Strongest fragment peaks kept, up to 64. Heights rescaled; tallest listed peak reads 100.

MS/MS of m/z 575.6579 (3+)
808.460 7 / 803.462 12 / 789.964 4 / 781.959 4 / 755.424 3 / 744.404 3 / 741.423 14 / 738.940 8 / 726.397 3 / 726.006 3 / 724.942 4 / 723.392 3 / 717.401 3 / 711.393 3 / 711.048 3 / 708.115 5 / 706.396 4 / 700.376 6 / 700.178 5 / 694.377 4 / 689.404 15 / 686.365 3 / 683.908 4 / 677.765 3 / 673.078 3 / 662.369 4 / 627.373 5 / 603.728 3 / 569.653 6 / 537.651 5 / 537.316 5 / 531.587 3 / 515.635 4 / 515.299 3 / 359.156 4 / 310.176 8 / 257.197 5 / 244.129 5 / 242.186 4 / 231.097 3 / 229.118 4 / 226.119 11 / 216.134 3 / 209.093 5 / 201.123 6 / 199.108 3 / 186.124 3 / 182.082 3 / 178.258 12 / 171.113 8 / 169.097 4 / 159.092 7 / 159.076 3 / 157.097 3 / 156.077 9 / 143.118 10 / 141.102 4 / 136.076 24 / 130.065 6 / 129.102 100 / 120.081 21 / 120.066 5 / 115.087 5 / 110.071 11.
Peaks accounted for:
182.082  y1 +Y
310.176  y2 +K
808.460  y7
627.373  y11++
683.908  y12++ +L
741.423  y13++ +D
537.316  y14+++ +K
244.129  b2 +DK
359.156  b3 +D
226.119  b2-H2O
216.134  a2
569.653  precursor-H2O+++
120.081  imm F
136.076  imm Y
537.651  y14+++ 13C
ID: DKDLFKAVDAALKKY [90%]
Modifications: none | Elemental formula: C80H129N19O23 | Calculated monoisotopic mass: 1723.9509 Da | Precursor mass error: +0.6 ppm | Share of listed intensity explained: 27% | Cleavages seen: 7 of 14 | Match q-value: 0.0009 | Measured neutral mass: 1723.952 Da

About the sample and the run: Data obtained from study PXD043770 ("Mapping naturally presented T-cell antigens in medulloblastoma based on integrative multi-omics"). The sample originates from Homo sapiens. Recorded for this sample: material: brain tumor tissue; clinical group: medulloblastoma; extract: HLA class II immunoprecipitation (Tü39 and L243). The peptides under study were measured in the absence of a protease digestion step. The mass spectrometer used was Orbitrap Fusion Lumos, with HCD as the fragmentation method.